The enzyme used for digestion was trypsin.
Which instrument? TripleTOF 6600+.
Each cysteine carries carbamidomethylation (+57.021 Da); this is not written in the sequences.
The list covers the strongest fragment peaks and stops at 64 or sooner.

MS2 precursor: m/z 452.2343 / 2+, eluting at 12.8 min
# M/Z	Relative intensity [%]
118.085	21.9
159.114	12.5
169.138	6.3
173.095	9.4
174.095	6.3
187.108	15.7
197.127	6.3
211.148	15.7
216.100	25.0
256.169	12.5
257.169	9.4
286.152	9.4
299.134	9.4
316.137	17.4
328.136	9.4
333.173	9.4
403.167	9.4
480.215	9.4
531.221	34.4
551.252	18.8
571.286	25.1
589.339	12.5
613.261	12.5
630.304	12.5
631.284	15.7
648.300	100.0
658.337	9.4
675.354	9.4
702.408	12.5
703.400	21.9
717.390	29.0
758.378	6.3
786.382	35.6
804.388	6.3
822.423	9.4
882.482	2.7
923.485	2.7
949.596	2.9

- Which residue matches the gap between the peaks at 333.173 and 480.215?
  The gap equals 147.042 and corresponds to methionine (M) with oxidation, which has a residue mass of 147.035.

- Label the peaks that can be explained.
    118.085 y1
  333.173 y3
  480.215 y4
  551.252 y5
  648.300 y6
  804.388 y8
  256.169 b3
  571.286 b6
  786.382 b8
  631.284 y6-NH3
  758.378 a8
  197.127 int(VP)
  531.221 int(PAM(+15.99)SQ)

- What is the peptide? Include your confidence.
  VGVPAM(+15.99)SQV
ID confidence: 99%
Could also be: none close

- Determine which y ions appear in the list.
  y1, y3, y4, y5, y6 and y8.